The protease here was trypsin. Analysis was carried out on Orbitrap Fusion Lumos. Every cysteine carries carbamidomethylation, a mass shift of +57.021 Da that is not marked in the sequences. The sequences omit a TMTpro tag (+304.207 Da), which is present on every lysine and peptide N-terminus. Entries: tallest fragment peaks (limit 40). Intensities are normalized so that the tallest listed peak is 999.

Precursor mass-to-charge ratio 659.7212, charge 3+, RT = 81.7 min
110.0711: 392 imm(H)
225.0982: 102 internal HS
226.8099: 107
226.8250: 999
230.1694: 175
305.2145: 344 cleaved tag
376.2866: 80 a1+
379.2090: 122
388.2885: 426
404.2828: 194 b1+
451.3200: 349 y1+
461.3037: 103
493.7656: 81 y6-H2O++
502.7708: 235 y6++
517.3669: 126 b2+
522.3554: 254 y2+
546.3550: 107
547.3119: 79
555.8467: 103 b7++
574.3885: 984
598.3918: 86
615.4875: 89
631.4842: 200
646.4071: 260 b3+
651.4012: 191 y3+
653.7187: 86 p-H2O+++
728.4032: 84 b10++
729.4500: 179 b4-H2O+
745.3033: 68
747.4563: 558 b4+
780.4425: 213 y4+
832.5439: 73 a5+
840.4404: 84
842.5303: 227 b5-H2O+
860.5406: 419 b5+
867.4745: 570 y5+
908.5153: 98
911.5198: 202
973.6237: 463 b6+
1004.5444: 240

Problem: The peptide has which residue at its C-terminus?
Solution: Lysine, symbol K.

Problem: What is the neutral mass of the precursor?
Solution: First m/z − 1.00728, then × 3: 1976.142 Da.

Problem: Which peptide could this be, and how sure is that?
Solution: VLETILHSEQ[Deamidated]AK (almost certain)

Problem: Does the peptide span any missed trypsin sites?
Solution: The peptide contains none.

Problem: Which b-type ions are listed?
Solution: b1, b2, b3, b4, b5, b6, b7 and b10.